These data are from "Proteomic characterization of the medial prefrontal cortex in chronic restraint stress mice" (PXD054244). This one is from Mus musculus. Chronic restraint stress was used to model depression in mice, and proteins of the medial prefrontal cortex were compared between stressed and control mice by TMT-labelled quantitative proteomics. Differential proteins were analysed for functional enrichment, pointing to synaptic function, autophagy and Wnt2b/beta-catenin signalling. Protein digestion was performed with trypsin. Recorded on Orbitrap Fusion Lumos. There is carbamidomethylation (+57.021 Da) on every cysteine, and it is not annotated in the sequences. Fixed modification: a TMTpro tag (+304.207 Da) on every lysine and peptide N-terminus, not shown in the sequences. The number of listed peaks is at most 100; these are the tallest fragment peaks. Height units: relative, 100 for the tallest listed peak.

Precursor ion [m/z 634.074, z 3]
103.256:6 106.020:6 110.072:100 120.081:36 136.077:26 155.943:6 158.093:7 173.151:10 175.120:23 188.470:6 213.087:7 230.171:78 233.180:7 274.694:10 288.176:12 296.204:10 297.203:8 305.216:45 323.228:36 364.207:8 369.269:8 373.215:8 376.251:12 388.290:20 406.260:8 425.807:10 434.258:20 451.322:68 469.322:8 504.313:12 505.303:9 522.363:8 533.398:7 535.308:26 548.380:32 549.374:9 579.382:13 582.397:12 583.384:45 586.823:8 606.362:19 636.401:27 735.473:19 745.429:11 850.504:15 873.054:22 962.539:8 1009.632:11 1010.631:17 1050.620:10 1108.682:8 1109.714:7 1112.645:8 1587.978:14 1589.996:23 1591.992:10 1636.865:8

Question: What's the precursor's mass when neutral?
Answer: 1899.200 Da, obtained as 3 × (m/z − 1.00728).

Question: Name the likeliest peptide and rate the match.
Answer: KLSIDVGGAK (confidence 0.99)

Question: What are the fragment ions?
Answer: 305.216 whole tag, 369.269 b1(2+), 425.807 b2(2+), 451.322 y1, 469.322 b3(2+), 522.363 y2, 579.382 y3, 583.384 b5(2+), 636.401 y4, 735.473 y5, 850.504 y6, 1050.620 y8

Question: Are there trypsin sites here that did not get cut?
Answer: It contains 1, located after K1.

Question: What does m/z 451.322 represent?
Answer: It is y1 at m/z 451.322: the last residue (K), charge 1+.

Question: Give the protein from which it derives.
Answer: Proton-coupled zinc antiporter SLC30A5 (Slc30a5, Q8R4H9), residues 224 to 233.